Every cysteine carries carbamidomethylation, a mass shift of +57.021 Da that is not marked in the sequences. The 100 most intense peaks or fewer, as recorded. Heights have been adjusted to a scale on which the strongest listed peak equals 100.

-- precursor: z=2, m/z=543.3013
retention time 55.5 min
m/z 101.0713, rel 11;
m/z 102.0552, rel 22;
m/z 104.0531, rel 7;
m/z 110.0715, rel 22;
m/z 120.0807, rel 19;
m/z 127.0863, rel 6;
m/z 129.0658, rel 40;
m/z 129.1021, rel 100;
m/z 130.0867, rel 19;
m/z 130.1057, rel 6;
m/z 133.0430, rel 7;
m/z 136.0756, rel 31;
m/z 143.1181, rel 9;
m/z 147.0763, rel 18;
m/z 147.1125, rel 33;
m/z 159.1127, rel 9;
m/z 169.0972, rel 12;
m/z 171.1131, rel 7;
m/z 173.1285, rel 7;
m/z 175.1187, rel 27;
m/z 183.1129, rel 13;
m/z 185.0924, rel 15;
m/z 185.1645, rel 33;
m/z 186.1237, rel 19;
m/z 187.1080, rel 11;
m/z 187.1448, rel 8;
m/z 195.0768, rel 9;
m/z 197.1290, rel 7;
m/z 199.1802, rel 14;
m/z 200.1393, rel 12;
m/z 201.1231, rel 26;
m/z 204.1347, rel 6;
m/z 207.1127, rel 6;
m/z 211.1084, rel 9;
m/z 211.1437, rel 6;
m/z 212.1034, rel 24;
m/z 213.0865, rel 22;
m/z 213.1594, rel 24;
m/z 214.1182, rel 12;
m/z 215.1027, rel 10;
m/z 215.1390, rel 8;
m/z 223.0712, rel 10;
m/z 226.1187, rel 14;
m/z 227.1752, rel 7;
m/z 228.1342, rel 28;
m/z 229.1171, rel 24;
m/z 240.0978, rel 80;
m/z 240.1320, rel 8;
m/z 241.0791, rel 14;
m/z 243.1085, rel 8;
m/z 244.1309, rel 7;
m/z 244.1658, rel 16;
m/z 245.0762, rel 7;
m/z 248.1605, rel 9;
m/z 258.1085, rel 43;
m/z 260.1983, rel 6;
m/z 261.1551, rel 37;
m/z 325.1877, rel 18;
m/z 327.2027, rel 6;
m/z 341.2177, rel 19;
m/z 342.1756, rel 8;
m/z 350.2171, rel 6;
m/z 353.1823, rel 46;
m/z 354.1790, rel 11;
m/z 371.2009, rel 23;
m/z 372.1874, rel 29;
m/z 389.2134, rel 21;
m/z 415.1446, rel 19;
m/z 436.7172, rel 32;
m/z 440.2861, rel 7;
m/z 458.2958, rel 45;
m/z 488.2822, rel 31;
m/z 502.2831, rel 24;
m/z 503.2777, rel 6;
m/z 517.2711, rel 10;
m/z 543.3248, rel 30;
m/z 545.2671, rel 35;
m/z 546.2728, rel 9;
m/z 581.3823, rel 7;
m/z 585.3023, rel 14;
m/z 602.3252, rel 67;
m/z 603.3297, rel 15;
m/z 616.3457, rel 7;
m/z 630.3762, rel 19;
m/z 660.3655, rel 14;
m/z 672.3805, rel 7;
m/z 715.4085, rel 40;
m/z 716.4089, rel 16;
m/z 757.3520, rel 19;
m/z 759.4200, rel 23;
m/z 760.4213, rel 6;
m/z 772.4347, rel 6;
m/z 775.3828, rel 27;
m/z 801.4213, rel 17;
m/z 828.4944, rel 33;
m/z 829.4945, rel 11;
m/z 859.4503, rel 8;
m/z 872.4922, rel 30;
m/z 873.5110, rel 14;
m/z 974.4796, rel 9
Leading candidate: EQLLNVQNK - 0.50; else EQILNVQNK - 0.50
The sequence fits with Ile and with Leu.
Measured neutral mass: 1084.588 Da
Fragment annotation, assuming the first: {"101.0713": "imm(Q)", "102.0552": "a1", "129.1021": "y1-18", "130.0867": "y1-17", "130.1057": "y1-18 iso1", "147.1125": "y1", "240.0978": "b2-18", "241.0791": "b2-17", "244.1309": "y2-17", "258.1085": "b2", "261.1551": "y2", "327.2027": "int LNV", "341.2177": "int LLN", "342.1756": "int NVQ", "353.1823": "b3-18", "371.2009": "y3-18", "372.1874": "y3-17", "389.2134": "y3", "440.2861": "int LLNV", "488.2822": "y4", "585.3023": "y5-17", "602.3252": "y5", "603.3297": "y5 iso1", "715.4085": "y6", "716.4089": "y6 iso1", "828.4944": "y7", "829.4945": "y7 iso1"}

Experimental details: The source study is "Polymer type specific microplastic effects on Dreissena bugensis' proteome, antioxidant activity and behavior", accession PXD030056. Taxon: Dreissena rostriformis bugensis. Experimental condition: material: digestive gland. The sample was digested using trypsin. Spectra from Q Exactive HF-X.